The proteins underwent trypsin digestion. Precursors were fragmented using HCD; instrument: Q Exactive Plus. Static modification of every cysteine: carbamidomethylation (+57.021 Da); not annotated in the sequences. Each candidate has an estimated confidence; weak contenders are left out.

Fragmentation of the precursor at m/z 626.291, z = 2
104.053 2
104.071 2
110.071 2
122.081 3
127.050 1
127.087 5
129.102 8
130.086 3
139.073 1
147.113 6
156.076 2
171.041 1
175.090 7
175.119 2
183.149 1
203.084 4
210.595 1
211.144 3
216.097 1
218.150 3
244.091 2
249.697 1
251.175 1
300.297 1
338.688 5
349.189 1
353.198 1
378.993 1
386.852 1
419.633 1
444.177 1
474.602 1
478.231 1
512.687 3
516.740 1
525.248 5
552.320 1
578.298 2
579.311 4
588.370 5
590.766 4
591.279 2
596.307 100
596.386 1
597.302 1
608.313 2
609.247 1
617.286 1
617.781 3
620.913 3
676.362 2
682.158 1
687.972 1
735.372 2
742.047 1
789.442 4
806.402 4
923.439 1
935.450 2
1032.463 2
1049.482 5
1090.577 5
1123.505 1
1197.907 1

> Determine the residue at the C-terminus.
Lysine, i.e. K.

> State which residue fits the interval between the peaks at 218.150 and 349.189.
With a residue mass of 131.040, methionine (M) matches the gap of 131.039.

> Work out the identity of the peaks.
104.053 (Imm-M) | 129.102 (y1-18) | 130.086 (y1-17) | 147.113 (y1) | 175.090 (a2) | 203.084 (b2) | 218.150 (y2) | 349.189 (y3) | 478.231 (y4) | 516.740 (y9-17^2) | 525.248 (y9^2) | 590.766 (y10^2) | 617.286 (parent-18^2) | 617.781 (parent-17^2) | 735.372 (y6) | 806.402 (y7) | 935.450 (y8) | 1032.463 (y9-17) | 1049.482 (y9)

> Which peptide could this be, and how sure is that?
AMNEAEKEMAK
Reliability: confident, 99%

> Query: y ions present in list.
y1, y2, y3, y4, y6, y7, y8, y9 and y10.